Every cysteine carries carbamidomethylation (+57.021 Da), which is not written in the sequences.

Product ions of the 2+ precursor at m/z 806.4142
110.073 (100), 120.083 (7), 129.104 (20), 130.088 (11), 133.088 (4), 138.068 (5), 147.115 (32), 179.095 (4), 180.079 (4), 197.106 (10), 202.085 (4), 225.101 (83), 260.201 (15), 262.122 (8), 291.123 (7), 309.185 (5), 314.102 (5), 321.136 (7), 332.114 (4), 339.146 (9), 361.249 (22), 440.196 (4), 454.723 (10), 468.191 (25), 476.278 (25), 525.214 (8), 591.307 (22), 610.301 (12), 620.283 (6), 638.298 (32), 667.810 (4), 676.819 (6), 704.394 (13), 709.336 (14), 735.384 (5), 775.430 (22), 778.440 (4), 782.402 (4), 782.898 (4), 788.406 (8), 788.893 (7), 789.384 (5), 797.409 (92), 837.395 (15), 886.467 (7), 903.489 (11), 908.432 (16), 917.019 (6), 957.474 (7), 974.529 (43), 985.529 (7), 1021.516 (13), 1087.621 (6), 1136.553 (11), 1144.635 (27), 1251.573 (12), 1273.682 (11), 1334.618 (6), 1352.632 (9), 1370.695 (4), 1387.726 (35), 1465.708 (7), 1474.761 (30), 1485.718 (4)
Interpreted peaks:
147.115  y1 +K
260.201  y2 +L
361.249  y3 +T
476.278  y4 +D
591.307  y5 +D
704.394  y6 +I
775.430  y7 +A
903.489  y8 +Q
974.529  y9 +A
1087.621  y10 +I
1144.635  y11 +G
1273.682  y12 +E
1387.726  y13 +N
1474.761  y14 +S
225.101  b2 +HS
339.146  b3 +N
468.191  b4 +E
525.214  b5 +G
638.298  b6 +I
709.336  b7 +A
837.395  b8 +Q
908.432  b9 +A
454.723  b9 2+
1021.516  b10 +I
1136.553  b11 +D
1251.573  b12 +D
1352.632  b13 +T
676.819  b13 2+
1465.708  b14 +L
129.104  y1-H2O
130.088  y1-NH3
886.467  y8-NH3
1370.695  y13-NH3
321.136  b3-H2O
620.283  b6-H2O
1334.618  b13-H2O
667.810  b13-H2O 2+
197.106  a2
440.196  a4
610.301  a6
797.409  prec-H2O 2+
202.085  SN internal
314.102  DDT-H2O internal
332.114  DDT internal
110.073  Imm-H
Proposed sequence: HSNEGIAQAIDDTLK, 99%
PTMs: none; Calculated monoisotopic mass: 1610.7900 Da; Intensity explained: 89%; Measured neutral mass: 1610.814 Da; Order not fixed by the main ion series: none

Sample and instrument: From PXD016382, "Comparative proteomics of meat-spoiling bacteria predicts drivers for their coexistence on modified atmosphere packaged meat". Sample conditions: material: bacterial cells; medium: meat simulation medium; time: exponential growth phase. enzyme=trypsin. MS2 spectra: HCD, acquired on Q Exactive HF-X.